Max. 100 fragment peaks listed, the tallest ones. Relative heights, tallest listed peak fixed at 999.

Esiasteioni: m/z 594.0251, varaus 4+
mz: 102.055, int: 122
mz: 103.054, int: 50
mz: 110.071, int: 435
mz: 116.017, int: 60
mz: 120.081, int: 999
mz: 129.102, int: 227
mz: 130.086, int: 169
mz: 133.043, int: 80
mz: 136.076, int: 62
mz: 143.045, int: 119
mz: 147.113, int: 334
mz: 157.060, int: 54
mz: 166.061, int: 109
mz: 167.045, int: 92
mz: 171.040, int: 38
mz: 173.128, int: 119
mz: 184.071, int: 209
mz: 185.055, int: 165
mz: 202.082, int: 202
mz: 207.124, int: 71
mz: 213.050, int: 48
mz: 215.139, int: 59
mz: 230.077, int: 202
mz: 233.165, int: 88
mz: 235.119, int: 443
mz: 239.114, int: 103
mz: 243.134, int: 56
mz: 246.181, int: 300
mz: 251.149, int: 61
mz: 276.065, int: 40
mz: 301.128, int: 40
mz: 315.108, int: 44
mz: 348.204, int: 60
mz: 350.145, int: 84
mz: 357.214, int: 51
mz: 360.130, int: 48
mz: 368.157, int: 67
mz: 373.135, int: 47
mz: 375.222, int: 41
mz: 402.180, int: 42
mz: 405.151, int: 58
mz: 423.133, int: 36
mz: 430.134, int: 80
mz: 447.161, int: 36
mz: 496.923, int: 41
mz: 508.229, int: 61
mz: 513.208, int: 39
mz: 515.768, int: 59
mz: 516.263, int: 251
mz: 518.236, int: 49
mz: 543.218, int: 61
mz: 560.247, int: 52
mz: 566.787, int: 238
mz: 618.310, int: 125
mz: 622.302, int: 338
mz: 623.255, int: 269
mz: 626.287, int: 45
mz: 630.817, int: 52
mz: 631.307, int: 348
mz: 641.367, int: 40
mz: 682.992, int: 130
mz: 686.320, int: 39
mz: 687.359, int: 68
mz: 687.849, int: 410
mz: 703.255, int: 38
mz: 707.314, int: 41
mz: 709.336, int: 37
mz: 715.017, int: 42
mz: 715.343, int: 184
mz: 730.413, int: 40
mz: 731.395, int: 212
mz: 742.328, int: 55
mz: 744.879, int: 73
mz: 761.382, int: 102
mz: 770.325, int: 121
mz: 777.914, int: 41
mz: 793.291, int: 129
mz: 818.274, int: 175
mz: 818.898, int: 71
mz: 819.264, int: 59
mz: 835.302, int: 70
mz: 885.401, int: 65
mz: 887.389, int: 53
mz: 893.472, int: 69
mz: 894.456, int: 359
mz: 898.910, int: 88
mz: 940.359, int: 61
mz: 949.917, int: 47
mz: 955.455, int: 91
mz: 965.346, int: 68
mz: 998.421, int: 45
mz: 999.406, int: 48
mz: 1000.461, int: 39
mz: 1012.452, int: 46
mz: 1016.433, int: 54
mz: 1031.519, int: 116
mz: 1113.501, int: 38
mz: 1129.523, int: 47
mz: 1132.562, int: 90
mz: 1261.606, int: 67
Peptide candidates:
* NDPHLC[Carbamidomethyl]DFIETHYLN[Deamidated]EQVK (toss-up)
* NDPHLC[Carbamidomethyl]DFIETHYLNEQ[Deamidated]VK (toss-up)
Protein match: Ferritin heavy chain (FTH1, P02794) | Location: 126-144 | Neutral mass: 2372.071 Da
Assignments (best match): 102.055 = imm E, 110.071 = imm H, 120.081 = imm F, 129.102 = y(1)-H2O, 130.086 = y(1)-NH3, 133.043 = imm C(cam), 136.076 = imm Y, 147.113 = y(1), 202.082 = a(2), 207.124 = internal PH-CO, 213.050 = b(2)-NH3, 215.139 = internal IE-CO, 230.077 = b(2), 235.119 = internal PH, 239.114 = internal TH, 243.134 = internal IE, 246.181 = y(2), 251.149 = internal HL, 276.065 = internal C[Carbamidomethyl]D, 301.128 = internal HY, 348.204 = internal PHL, 350.145 = internal DPH, 357.214 = y(3)-NH3, 368.157 = internal ETH, 373.135 = internal N[Deamidated]EQ, 402.180 = internal THY, 423.133 = internal C[Carbamidomethyl]DF, 447.161 = b(4)-NH3, 516.263 = y(8)(2+), 560.247 = b(5)-NH3, 566.787 = y(9)(2+), 618.310 = y(5), 622.302 = y(10)-H2O(2+), 631.307 = y(10)(2+), 682.992 = y(16)(3+), 687.849 = y(11)(2+), 715.343 = y(17)(3+), 731.395 = y(6), 761.382 = y(12)(2+), 770.325 = internal PHLC[Carbamidomethyl]DF, 818.898 = y(13)(2+), 835.302 = b(7)-NH3, 894.456 = y(7), 898.910 = y(14)(2+), 955.455 = y(15)(2+), 999.406 = b(8), 1031.519 = y(8), 1132.562 = y(9), 1261.606 = y(10)

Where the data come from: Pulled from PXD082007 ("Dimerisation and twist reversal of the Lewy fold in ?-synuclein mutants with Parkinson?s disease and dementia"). This one is from Homo sapiens. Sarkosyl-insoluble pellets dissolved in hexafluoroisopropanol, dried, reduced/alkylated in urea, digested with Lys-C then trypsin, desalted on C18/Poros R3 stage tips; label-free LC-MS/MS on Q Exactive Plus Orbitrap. Sample conditions: material: brain; extract: sarkosyl-insoluble fraction; method: label-free LC-MS/MS, Q Exactive Plus. Protease: trypsin. Peptides were fragmented with HCD.